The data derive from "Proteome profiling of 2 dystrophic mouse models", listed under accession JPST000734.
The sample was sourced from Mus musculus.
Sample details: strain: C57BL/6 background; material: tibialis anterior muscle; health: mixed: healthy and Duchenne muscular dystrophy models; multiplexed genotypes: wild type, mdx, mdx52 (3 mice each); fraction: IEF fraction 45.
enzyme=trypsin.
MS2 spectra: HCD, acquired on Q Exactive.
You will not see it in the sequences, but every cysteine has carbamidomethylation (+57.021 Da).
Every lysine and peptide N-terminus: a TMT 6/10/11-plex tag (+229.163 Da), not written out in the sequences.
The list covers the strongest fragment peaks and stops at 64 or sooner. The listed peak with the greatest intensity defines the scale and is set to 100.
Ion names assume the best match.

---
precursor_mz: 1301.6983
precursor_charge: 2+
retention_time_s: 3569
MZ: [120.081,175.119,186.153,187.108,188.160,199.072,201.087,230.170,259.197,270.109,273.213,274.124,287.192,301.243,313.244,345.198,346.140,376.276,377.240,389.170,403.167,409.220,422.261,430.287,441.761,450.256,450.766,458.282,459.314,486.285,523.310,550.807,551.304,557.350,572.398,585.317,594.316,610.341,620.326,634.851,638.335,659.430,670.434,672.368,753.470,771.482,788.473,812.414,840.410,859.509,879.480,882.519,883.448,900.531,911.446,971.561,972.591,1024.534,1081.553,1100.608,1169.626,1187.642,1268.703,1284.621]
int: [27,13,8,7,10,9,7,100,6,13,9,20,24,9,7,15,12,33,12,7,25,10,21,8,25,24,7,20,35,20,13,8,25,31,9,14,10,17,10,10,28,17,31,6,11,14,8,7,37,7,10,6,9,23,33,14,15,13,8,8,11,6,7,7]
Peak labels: 376.28 is y1, 523.31 is y2, 287.19 is b1, 450.26 is b2, 551.30 is b3, 638.34 is b4, 840.41 is b5, 911.45 is b6, 1024.53 is b7, 1081.55 is b8, 459.31 is y2-CH4SO, 572.40 is y3-CH4SO, 659.43 is y4-CH4SO, 788.47 is y5-CH4SO, 859.51 is y6-CH4SO, 972.59 is y7-CH4SO, 620.33 is b4-H2O, 259.20 is a1, 422.26 is a2, 610.34 is a4, 812.41 is a5, 883.45 is a6, 230.17 is tag ion
Best candidate: GYTSW(+15.99)AIGLSVADLAESIM(+15.99)K 0.90
Modified residues: oxidation on W5 and oxidation on M19
Calculated monoisotopic mass: 2601.3766 Da
Share of listed intensity explained: 49%
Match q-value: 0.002
Species: Mus musculus